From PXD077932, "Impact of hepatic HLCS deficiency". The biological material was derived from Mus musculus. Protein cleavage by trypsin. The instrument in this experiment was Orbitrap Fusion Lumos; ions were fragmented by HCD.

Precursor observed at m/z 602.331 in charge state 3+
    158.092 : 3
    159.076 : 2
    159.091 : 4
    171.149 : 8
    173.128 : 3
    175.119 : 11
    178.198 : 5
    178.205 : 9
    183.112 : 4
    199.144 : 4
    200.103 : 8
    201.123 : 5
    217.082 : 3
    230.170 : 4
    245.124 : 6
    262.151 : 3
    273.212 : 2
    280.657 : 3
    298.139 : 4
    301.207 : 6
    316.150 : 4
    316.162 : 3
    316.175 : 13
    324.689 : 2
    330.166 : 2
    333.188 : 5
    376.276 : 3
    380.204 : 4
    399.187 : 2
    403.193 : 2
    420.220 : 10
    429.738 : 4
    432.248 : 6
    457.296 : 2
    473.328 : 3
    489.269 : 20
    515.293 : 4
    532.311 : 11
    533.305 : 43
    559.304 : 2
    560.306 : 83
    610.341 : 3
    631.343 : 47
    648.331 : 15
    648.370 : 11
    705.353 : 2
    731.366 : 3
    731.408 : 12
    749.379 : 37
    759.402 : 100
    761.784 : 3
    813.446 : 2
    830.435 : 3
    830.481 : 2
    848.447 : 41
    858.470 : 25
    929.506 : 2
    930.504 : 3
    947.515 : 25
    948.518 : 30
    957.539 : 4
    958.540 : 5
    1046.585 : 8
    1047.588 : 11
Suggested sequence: [TMT6plex]-AMGAAQVVVTDLSASR, 99%
Mods: a TMT 6/10/11-plex tag on the N-terminus; Molecular formula: C73[13C]4H134N21[15N]O25S; Calculated monoisotopic mass: 1803.9716 Da; Share of listed intensity explained: 87%; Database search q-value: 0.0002; Protein: Sorbitol dehydrogenase (Sord, Q64442); Residues whose order the peaks leave open: none
Annotated peaks: 158.092: y1-NH3, 159.076: int SA, 171.149: int VV-CO, 173.128: int VT-CO, 175.119: y1, 183.112: int VT-H2O, 199.144: int VV, 200.103: int AQ, 201.123: int VT, 217.082: int TD, 230.170: intact tag, 245.124: y2-NH3, 262.151: y2, 273.212: a1, 298.139: int VTD-H2O, 301.207: b1, 316.150: int VTD, 316.162: y3-NH3, 330.166: int TDL, 333.188: y3, 403.193: y4-NH3, 420.220: y4, 432.248: b2, 489.269: b3, 515.293: y5-H2O, 532.311: a4, 533.305: y5, 560.306: b4, 631.343: b5, 648.331: y6, 731.366: y7-H2O, 731.408: a6, 749.379: y7, 759.402: b6, 830.435: y8-H2O, 830.481: a7, 848.447: y8, 858.470: b7, 929.506: y9-H2O, 947.515: y9, 948.518: y9 isotope, 957.539: b8, 1046.585: y10